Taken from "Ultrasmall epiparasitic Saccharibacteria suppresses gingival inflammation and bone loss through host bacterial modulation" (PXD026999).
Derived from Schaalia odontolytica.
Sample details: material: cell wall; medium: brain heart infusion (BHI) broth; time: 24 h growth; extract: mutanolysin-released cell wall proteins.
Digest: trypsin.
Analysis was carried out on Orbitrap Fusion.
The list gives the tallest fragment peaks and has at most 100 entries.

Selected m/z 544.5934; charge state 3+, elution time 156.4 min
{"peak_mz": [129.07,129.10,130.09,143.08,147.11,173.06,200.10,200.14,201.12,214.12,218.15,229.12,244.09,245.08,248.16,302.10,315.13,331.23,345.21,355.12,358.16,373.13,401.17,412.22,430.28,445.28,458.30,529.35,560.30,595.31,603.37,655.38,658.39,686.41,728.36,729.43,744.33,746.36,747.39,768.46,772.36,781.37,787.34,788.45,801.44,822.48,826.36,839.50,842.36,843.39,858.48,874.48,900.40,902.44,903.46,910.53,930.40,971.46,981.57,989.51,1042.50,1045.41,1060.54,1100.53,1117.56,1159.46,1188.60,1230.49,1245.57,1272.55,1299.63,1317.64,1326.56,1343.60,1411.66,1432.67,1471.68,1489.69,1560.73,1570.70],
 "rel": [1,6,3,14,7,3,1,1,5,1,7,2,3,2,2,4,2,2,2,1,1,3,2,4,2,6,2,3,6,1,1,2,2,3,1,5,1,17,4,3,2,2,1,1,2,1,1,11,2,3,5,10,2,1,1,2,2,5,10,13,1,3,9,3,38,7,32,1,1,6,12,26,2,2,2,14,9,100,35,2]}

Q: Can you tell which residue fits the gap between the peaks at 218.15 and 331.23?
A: gap=113.08; residue=leucine or isoleucine (L/I); residue mass=113.08

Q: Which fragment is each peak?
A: 129.07 internal-AG; 129.10 y1-H2O; 130.09 y1-NH3; 143.08 b2; 147.11 y1; 173.06 internal-GD; 200.10 b3; 200.14 y2-H2O; 201.12 y2-NH3; 218.15 y2; 244.09 internal-AGD; 245.08 internal-DE; 302.10 internal-GDE; 315.13 b4; 331.23 y3; 373.13 internal-AGDE; 445.28 y4; 560.30 y5; 772.36 y15-NH3 2+; 874.48 y7; 989.51 y8; 1060.54 y9; 1100.53 y10-NH3; 1117.56 y10; 1188.60 y11; 1299.63 y12-H2O; 1317.64 y12; 1432.67 y13; 1471.68 y14-H2O; 1489.69 y14; 1560.73 y15

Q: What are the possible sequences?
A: AAGDEAGADKWDNLAK
Assignment confidence: confident, 99%
Other contenders: none found

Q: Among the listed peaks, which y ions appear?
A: y1, y2, y3, y4, y5, y7, y8, y9, y10, y11, y12, y13, y14 and y15.

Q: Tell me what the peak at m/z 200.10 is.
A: The m/z 200.10 peak is b3, meaning the first 3 residues (AAG), charge 1+.